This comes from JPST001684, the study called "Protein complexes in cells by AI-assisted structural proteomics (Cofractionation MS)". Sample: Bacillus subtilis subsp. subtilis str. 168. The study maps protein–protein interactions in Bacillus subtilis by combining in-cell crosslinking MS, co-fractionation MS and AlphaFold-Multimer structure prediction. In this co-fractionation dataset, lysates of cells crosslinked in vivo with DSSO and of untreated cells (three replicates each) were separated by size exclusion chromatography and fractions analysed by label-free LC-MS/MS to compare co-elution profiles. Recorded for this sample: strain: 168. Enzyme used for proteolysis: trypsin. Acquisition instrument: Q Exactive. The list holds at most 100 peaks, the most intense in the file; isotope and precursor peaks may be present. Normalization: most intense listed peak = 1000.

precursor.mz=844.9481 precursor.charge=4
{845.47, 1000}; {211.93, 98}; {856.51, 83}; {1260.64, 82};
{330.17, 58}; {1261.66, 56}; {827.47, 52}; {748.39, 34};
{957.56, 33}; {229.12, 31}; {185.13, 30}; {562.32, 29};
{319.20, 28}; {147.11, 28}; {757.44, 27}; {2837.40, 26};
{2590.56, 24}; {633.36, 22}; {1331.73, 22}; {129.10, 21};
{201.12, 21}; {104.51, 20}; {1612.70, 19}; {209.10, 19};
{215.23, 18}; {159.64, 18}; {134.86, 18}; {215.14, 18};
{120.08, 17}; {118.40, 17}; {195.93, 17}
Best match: LAGRPVYVTIDIDVLDPAHAPGTGTVDAGGITSK, probability 90%
Modified residues: none
Molecular formula: C149H242N40O49
Calculated mass: 3375.7674 Da
Precursor mass error: -1.2 ppm
Matched intensity: 22%
From protein: Agmatinase (speB, P70999)
Neutral mass: 3375.763 Da
Fragment assignments:
- y1-H2O, 129.10
- y1, 147.11
- b2, 185.13
- internal-TID, 330.17
- y6, 562.32
- y7, 633.36
- y8, 748.39
- b7, 757.44
- b8, 856.51
- b9, 957.56
- y14, 1260.64